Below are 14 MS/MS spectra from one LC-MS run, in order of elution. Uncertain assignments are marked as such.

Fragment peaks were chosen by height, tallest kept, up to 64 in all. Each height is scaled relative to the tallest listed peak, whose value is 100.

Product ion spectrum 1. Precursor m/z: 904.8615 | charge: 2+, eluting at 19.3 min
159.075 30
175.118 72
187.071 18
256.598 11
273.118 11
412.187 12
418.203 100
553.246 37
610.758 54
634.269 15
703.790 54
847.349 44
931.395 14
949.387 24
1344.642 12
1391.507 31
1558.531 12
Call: DATDADDRGEETDGADR
Assignment confidence: confident, 99%
Chemical formula: C67H105N23O36
Bonds covered: 8 of 16
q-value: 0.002
Protein's organism: Haloferax volcanii
Marked peaks: 418.20 -> y(4) | 175.12 -> y(1) | 703.79 -> y(13)^2 | 610.76 -> y(11)^2 | 847.35 -> y(16)^2 | 553.25 -> y(10)^2 | 1391.51 -> b(13) | 159.08 -> a(2) | 949.39 -> y(9) | 187.07 -> b(2) | 273.12 -> y(2)-NH3

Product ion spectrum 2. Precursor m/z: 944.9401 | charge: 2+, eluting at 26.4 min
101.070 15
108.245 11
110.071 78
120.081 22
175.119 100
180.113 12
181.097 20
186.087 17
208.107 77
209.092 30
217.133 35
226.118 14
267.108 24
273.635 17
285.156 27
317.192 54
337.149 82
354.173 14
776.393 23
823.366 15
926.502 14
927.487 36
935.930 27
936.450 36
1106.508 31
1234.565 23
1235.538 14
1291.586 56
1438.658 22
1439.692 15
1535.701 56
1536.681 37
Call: QPQPFGGAGGSESLSGDAAR
Assignment confidence: probable, 90%
Chemical formula: C78H121N25O30
Bonds covered: 9 of 19
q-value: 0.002
Marked peaks: 175.12 -> y(1) | 337.15 -> b(3)-NH3 | 208.11 -> b(2)-H2O | 1535.70 -> y(17) | 1291.59 -> y(15) | 317.19 -> y(3) | 1106.51 -> y(12) | 209.09 -> b(2)-NH3 | 935.93 -> precursor-H2O^2 | 1234.57 -> y(14) | 776.39 -> y(8) | 1438.66 -> y(16) | 120.08 -> imm(F) | 186.09 -> GGA internal | 823.37 -> b(9)-NH3 | 101.07 -> a(1) | 354.17 -> b(3) | 226.12 -> b(2)

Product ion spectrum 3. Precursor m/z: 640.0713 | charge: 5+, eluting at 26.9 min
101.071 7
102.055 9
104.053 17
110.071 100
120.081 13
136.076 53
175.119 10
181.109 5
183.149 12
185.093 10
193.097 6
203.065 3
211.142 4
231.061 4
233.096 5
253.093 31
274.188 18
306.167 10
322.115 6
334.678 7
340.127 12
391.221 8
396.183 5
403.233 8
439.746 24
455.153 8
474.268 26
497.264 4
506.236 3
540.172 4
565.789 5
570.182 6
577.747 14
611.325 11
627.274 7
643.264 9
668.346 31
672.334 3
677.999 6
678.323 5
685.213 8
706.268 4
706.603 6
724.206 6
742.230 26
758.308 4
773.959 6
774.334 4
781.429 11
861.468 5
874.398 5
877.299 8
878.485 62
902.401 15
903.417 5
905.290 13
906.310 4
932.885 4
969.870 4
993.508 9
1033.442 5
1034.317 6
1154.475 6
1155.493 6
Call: SDHDDDGYEMPDREEFQHDPLGHAEVR
Assignment confidence: confident, 99%
Chemical formula: C133H190N40O51S
Bonds covered: 20 of 26
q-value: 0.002
Marked peaks: 110.07 -> imm(H) | 878.49 -> y(8) | 136.08 -> imm(Y) | 253.09 -> DH internal | 668.35 -> y(6) | 742.23 -> b(7) | 474.27 -> y(4) | 439.75 -> y(8)^2 | 274.19 -> y(2) | 104.05 -> imm(M) | 905.29 -> b(8) | 120.08 -> imm(F) | 183.15 -> PL-CO internal | 340.13 -> b(3) | 611.33 -> y(5) | 781.43 -> y(7) | 306.17 -> y(5)^2 | 175.12 -> y(1) | 102.06 -> imm(E) | 993.51 -> y(9) | 685.21 -> b(6) | 403.23 -> y(3) | 391.22 -> y(7)^2 | 455.15 -> b(4) | 877.30 -> a(8) | 101.07 -> imm(Q) | 627.27 -> PDREE internal | 334.68 -> y(6)^2 | 678.00 -> y(17)^3 | 570.18 -> b(5) | 322.12 -> b(3)-H2O | 724.21 -> b(7)-H2O | 1034.32 -> b(9) | 861.47 -> y(8)-NH3 | 565.79 -> y(10)^2 | 231.06 -> DD internal | 969.87 -> b(16)^2 | 497.26 -> y(9)^2 | 211.14 -> PL internal | 203.07 -> b(2)

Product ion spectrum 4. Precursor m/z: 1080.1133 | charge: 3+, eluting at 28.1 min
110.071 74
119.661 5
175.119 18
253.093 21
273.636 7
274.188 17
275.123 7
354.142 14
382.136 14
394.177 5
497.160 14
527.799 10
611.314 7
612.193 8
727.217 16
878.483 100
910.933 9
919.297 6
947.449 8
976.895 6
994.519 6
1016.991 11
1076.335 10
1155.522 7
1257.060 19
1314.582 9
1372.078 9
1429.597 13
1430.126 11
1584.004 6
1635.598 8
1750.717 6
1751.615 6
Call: (ac)-SDHDDDGYEMPDREEFQHDPLGHAEVR
Assignment confidence: probable, 90%
Chemical formula: C135H192N40O52S
Bonds covered: 8 of 26
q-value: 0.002
Marked peaks: 878.48 -> y(8) | 110.07 -> imm(H) | 253.09 -> DH internal | 175.12 -> y(1) | 274.19 -> y(2) | 727.22 -> b(6) | 497.16 -> b(4) | 354.14 -> a(3) | 382.14 -> b(3) | 1076.34 -> b(9) | 612.19 -> b(5)

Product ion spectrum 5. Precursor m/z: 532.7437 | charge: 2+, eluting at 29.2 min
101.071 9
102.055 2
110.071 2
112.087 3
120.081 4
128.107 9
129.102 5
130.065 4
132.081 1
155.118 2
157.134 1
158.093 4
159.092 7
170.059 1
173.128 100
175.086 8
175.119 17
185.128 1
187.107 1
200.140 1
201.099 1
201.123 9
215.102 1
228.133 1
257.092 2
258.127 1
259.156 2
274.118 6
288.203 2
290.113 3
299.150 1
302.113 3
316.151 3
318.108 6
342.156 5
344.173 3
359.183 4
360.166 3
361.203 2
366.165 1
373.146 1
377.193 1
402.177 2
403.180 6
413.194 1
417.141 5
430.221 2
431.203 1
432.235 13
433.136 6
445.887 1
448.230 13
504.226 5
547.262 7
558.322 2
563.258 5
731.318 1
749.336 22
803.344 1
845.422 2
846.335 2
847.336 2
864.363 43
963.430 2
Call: TVDTEQESR
Assignment confidence: possible, 40%
Alternatives: something else [possible, 60%]
Marked peaks: 173.13 -> a(2) | 864.36 -> y(7) | 749.34 -> y(6) | 175.12 -> y(1) | 201.12 -> b(2) | 101.07 -> imm(Q) | 158.09 -> y(1)-NH3 | 112.09 -> imm(R-NH3) | 316.15 -> b(3) | 963.43 -> y(8) | 847.34 -> y(7)-NH3 | 102.06 -> imm(E) | 187.11 -> VD-CO internal | 215.10 -> VD internal | 731.32 -> y(6)-H2O | 803.34 -> b(7) | 366.17 -> y(6)-H2O^2

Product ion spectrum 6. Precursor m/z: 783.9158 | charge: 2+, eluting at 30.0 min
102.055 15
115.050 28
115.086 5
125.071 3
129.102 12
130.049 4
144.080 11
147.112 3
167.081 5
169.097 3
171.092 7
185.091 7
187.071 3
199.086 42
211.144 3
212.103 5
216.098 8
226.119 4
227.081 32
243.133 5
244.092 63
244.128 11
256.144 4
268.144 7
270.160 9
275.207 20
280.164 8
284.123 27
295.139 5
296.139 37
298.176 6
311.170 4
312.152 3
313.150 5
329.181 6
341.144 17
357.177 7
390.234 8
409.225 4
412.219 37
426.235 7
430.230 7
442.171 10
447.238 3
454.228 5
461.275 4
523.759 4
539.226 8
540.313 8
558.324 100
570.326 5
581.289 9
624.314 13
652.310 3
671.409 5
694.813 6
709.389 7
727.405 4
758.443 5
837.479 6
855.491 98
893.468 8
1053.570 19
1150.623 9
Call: EGELPWPSIPADKK
Assignment confidence: probable, 90%
Chemical formula: C72H111N17O22
Bonds covered: 9 of 13
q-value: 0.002
Protein's organism: Haloferax volcanii
Marked peaks: 558.32 -> y(5) | 855.49 -> y(8) | 412.22 -> PADK internal | 284.12 -> PAD internal | 275.21 -> y(2) | 102.06 -> a(1) | 129.10 -> y(1)-H2O | 581.29 -> PSIPAD internal | 390.23 -> y(3) | 540.31 -> y(5)-H2O | 280.16 -> PSI-H2O internal | 837.48 -> y(8)-H2O | 298.18 -> PSI internal | 671.41 -> y(6) | 758.44 -> y(7) | 461.28 -> y(4) | 147.11 -> y(1) | 187.07 -> b(2)

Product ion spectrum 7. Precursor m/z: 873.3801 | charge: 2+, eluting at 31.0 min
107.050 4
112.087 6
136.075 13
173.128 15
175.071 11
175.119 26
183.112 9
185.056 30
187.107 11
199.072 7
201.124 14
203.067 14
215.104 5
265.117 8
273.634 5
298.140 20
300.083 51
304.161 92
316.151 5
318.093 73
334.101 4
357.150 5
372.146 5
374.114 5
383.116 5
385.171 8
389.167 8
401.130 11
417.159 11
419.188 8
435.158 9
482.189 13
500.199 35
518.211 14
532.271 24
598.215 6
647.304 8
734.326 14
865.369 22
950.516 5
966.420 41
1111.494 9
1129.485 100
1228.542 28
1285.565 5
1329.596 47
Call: DSDVTVYTMSDIDER
Assignment confidence: confident, 99%
Chemical formula: C71H112N18O31S
Bonds covered: 13 of 14
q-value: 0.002
Protein's organism: Haloferax volcanii
Marked peaks: 1129.49 -> y(9) | 304.16 -> y(2) | 318.09 -> b(3) | 300.08 -> b(3)-H2O | 1329.60 -> y(11) | 966.42 -> y(8) | 500.20 -> b(5)-H2O | 185.06 -> b(2)-H2O | 1228.54 -> y(10) | 175.12 -> y(1) | 532.27 -> y(4) | 865.37 -> y(7) | 298.14 -> DVT-H2O internal | 173.13 -> VT-CO internal | 203.07 -> b(2) | 201.12 -> VT internal | 734.33 -> y(6) | 518.21 -> b(5) | 136.08 -> imm(Y) | 187.11 -> DV-CO internal | 417.16 -> b(4) | 175.07 -> a(2) | 183.11 -> VT-H2O internal | 389.17 -> a(4) | 419.19 -> y(3) | 647.30 -> y(5) | 265.12 -> YT internal | 112.09 -> imm(R-NH3) | 215.10 -> DV internal | 316.15 -> DVT internal

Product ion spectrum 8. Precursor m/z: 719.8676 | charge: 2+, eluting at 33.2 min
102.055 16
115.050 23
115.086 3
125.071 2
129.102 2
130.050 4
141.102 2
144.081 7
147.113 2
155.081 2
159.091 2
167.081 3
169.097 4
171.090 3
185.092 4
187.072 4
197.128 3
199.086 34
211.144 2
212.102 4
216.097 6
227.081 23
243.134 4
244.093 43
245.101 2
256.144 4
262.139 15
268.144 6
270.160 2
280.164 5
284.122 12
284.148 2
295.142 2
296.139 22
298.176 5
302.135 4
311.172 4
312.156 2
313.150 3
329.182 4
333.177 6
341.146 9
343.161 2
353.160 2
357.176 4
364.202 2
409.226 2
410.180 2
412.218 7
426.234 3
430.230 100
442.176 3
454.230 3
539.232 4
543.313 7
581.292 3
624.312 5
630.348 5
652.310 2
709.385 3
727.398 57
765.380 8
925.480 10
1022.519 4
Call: EGELPWPSIPADK
Assignment confidence: probable, 95%
Chemical formula: C66H99N15O21
Bonds covered: 8 of 12
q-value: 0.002
Protein's organism: Haloferax volcanii
Marked peaks: 430.23 -> y(4) | 727.40 -> y(7) | 102.06 -> a(1) | 262.14 -> y(2) | 284.12 -> PAD internal | 412.22 -> y(4)-H2O | 543.31 -> y(5) | 333.18 -> y(3) | 280.16 -> PSI-H2O internal | 630.35 -> y(6) | 298.18 -> PSI internal | 169.10 -> PA internal | 185.09 -> PS internal | 243.13 -> EL internal | 187.07 -> b(2) | 167.08 -> PS-H2O internal | 709.39 -> y(7)-H2O | 581.29 -> PSIPAD internal | 129.10 -> y(1)-H2O | 159.09 -> imm(W) | 211.14 -> LP internal | 147.11 -> y(1) | 364.20 -> y(7)^2 | 141.10 -> PA-CO internal

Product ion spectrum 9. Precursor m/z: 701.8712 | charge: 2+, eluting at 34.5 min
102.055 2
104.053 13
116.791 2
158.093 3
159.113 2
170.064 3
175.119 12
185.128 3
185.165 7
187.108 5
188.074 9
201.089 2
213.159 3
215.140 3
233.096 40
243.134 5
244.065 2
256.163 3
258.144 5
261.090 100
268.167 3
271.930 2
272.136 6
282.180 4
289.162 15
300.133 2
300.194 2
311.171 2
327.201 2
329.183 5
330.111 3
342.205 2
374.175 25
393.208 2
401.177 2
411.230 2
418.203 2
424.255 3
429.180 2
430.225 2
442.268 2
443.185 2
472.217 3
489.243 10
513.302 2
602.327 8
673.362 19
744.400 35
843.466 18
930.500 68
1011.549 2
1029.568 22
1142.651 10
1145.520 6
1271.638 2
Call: MELVSVAALAENR
Assignment confidence: confident, 99%
Chemical formula: C59H103N17O20S
Bonds covered: 11 of 12
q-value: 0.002
Protein's organism: Haloferax volcanii
Marked peaks: 261.09 -> b(2) | 930.50 -> y(9) | 233.10 -> a(2) | 744.40 -> y(7) | 374.18 -> b(3) | 1029.57 -> y(10) | 673.36 -> y(6) | 843.47 -> y(8) | 289.16 -> y(2) | 104.05 -> imm(M) | 175.12 -> y(1) | 489.24 -> y(4) | 1142.65 -> y(11) | 602.33 -> y(5) | 185.17 -> LV-CO internal | 272.14 -> y(2)-NH3 | 329.18 -> SVAA internal | 187.11 -> VS internal | 243.13 -> EL internal | 258.14 -> SVA internal | 282.18 -> LVS-H2O internal | 256.16 -> AAL internal | 213.16 -> LV internal | 215.14 -> EL-CO internal | 185.13 -> AL internal | 472.22 -> y(4)-NH3 | 158.09 -> y(1)-NH3 | 300.19 -> LVS internal | 418.20 -> y(3) | 401.18 -> y(3)-NH3 | 1011.55 -> y(10)-H2O | 159.11 -> VS-CO internal | 201.09 -> AE internal | 102.06 -> imm(E) | 327.20 -> AALA internal | 342.21 -> ELV internal

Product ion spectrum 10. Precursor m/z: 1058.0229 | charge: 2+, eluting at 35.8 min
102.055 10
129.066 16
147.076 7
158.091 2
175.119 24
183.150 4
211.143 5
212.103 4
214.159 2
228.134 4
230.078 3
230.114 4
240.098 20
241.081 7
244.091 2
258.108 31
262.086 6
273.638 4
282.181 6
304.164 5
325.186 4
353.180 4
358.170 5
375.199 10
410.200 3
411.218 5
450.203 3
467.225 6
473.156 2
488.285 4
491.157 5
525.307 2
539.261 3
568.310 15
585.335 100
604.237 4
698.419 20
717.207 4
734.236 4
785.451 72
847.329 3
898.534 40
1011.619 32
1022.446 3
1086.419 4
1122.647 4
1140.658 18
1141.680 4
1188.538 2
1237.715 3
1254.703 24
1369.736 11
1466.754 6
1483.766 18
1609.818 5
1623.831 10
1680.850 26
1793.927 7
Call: no reliable match

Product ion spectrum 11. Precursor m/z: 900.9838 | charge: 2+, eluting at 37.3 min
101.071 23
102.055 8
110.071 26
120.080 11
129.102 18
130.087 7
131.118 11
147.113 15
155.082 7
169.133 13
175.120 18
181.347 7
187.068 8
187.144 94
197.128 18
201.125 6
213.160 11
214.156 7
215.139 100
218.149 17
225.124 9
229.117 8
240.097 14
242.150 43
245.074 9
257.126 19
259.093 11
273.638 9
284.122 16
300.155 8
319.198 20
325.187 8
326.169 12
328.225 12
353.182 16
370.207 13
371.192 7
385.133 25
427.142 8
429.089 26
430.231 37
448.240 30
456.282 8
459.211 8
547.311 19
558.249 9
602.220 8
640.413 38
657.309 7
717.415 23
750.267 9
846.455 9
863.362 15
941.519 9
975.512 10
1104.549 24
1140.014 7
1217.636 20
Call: TLLQQLEEEGLVETAK
Assignment confidence: confident, 99%
Chemical formula: C78H133N19O29
Bonds covered: 13 of 15
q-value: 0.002
Protein's organism: Haloferax volcanii
Marked peaks: 215.14 -> b(2) | 187.14 -> a(2) | 242.15 -> LQ internal | 430.23 -> y(4)-H2O | 448.24 -> y(4) | 1104.55 -> y(10) | 717.42 -> y(7) | 101.07 -> imm(Q) | 319.20 -> y(3) | 1217.64 -> y(11) | 547.31 -> y(5) | 257.13 -> QQ internal | 197.13 -> b(2)-H2O | 129.10 -> y(1)-H2O | 218.15 -> y(2) | 353.18 -> QLE-H2O internal | 147.11 -> y(1) | 370.21 -> LQQ internal | 328.23 -> b(3) | 213.16 -> LV internal | 259.09 -> EE internal | 975.51 -> y(9) | 846.46 -> y(8) | 456.28 -> b(4) | 229.12 -> VE internal | 300.16 -> EGL internal | 102.06 -> imm(E) | 130.09 -> y(1)-NH3 | 214.16 -> LQ-CO internal | 371.19 -> QLE internal | 201.13 -> y(2)-NH3

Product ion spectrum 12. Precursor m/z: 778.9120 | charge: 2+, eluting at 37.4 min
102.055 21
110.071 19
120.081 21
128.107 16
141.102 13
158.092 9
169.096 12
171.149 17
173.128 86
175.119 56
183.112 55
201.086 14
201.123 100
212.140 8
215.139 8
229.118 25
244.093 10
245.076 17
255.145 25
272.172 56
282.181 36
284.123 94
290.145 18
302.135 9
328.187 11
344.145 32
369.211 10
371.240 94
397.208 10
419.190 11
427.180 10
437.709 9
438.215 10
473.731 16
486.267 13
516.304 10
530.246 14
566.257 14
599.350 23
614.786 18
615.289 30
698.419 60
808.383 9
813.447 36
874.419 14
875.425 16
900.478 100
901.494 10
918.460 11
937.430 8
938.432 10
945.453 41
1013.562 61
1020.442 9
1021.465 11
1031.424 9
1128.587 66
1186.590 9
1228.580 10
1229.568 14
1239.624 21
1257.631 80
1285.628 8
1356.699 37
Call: VTVEDLSDVLDVPR
Assignment confidence: confident, 99%
Chemical formula: C67H113N17O25
Bonds covered: 12 of 13
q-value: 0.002
Marked peaks: 201.12 -> b(2) | 900.48 -> y(8) | 371.24 -> y(3) | 284.12 -> SDV-H2O internal | 173.13 -> a(2) | 1257.63 -> y(11) | 1128.59 -> y(10) | 1013.56 -> y(9) | 698.42 -> y(6) | 175.12 -> y(1) | 272.17 -> y(2) | 183.11 -> b(2)-H2O | 1356.70 -> y(12) | 813.45 -> y(7) | 282.18 -> b(3)-H2O | 344.15 -> VED internal | 229.12 -> VE internal | 255.15 -> y(2)-NH3 | 599.35 -> y(5) | 102.06 -> imm(E) | 1239.62 -> y(11)-H2O | 245.08 -> ED internal | 486.27 -> y(4) | 328.19 -> DVL internal | 1186.59 -> b(11) | 302.14 -> SDV internal | 158.09 -> y(1)-NH3

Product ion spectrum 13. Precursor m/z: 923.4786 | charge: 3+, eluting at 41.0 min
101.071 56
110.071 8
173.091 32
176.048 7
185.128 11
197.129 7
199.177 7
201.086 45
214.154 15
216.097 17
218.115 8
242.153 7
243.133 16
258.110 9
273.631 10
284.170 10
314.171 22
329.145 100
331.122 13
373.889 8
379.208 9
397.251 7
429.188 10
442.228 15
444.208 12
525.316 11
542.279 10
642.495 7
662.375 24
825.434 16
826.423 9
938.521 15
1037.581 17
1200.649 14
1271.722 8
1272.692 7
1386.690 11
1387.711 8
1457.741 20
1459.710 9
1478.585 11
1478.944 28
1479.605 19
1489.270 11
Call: AEQIIEALNTDLADAYVLYHQLHK
Assignment confidence: confident, 99%
Chemical formula: C125H194N32O39
Bonds covered: 13 of 23
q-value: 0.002
Marked peaks: 329.15 -> b(3) | 101.07 -> imm(Q) | 201.09 -> b(2) | 173.09 -> a(2) | 662.38 -> y(5) | 314.17 -> IEA internal | 1457.74 -> y(12) | 216.10 -> NT internal | 1037.58 -> y(8) | 825.43 -> y(6) | 243.13 -> IE internal | 442.23 -> b(4) | 938.52 -> y(7) | 1200.65 -> y(9) | 331.12 -> NTD internal | 444.21 -> LNTD internal | 525.32 -> y(4) | 1386.69 -> y(11) | 185.13 -> AL internal | 284.17 -> y(2) | 429.19 -> YHQ internal | 379.21 -> HQL internal | 110.07 -> imm(H) | 397.25 -> y(3)

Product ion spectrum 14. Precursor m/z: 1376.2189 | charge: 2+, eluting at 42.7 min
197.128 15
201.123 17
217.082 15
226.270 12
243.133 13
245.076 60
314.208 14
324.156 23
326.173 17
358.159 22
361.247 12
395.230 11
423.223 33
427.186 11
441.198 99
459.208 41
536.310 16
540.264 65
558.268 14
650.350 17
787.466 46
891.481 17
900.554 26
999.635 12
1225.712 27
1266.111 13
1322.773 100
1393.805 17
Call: DEITVLETNLDDAPPEVLGGLQATLK
Assignment confidence: probable, 90%
Chemical formula: C120H199N29O44
Bonds covered: 11 of 25
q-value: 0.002
Protein's organism: Haloferax volcanii
Marked peaks: 1322.77 -> y(13) | 441.20 -> b(4)-H2O | 540.26 -> b(5)-H2O | 245.08 -> b(2) | 787.47 -> y(8) | 459.21 -> b(4) | 423.22 -> PPEV internal | 1225.71 -> y(12) | 900.55 -> y(9) | 324.16 -> PPE internal | 358.16 -> b(3) | 201.12 -> TV internal | 326.17 -> PEV internal | 1393.81 -> y(14) | 536.31 -> PPEVL internal | 217.08 -> a(2) | 314.21 -> ITV internal | 558.27 -> b(5) | 243.13 -> EI internal | 361.25 -> y(3) | 999.64 -> y(10)

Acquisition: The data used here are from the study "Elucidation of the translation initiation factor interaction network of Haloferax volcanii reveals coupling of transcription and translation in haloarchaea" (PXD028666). organism=Haloferax volcanii. Experimental condition: material: cytoplasmic extract, nickel affinity eluate; extract: His6-tag co-affinity isolation, tryptic digest. Enzyme used for proteolysis: trypsin. Recorded with HCD fragmentation (instrument: LTQ Orbitrap Velos).